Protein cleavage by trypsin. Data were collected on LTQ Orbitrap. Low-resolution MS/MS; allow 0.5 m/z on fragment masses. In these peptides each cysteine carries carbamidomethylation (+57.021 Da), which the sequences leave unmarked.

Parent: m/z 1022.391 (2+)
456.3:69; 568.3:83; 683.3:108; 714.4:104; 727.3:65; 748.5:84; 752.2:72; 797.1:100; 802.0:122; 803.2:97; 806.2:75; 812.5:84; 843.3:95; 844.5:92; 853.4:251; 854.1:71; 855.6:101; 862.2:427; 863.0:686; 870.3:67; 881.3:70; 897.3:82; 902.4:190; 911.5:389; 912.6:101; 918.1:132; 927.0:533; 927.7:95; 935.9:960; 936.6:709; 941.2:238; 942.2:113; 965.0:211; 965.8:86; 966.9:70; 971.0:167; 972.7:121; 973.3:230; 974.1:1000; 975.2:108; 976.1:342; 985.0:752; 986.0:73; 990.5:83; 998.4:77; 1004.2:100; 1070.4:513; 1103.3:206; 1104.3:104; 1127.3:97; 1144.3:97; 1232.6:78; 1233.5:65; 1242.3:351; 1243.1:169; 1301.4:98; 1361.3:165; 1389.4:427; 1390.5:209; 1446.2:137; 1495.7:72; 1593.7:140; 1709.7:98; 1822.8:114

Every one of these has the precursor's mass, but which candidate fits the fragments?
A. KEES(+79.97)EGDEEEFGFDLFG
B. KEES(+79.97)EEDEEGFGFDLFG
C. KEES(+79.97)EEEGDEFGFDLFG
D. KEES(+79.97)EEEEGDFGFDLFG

Chosen: D (KEES(+79.97)EEEEGDFGFDLFG). In terms of matched b and y ions, the counts are 11 for A, 13 for B, 15 for C and 17 for D.

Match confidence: 0.99
Matched peaks:
ion	m/z
b4-98	456.3
b5	683.3
b13-98^2	748.5
b13^2	797.1
y7	802.0
b14-98^2	806.2
b7-98	843.3
b15-98^2	862.2
b15^2	911.5
b16-98^2	935.9
b7	941.2
b7 13C	942.2
parent-98^2	973.3
y9	974.1
y9 13C	975.2
b16^2	985.0
b8	1070.4
y10	1103.3
y10 13C	1104.3
b9	1127.3
b10-98	1144.3
y11	1232.6
y11 13C	1233.5
b10	1242.3
b10 13C	1243.1
y12	1361.3
b11	1389.4
b11 13C	1390.5
b12	1446.2
b13-98	1495.7
b13	1593.7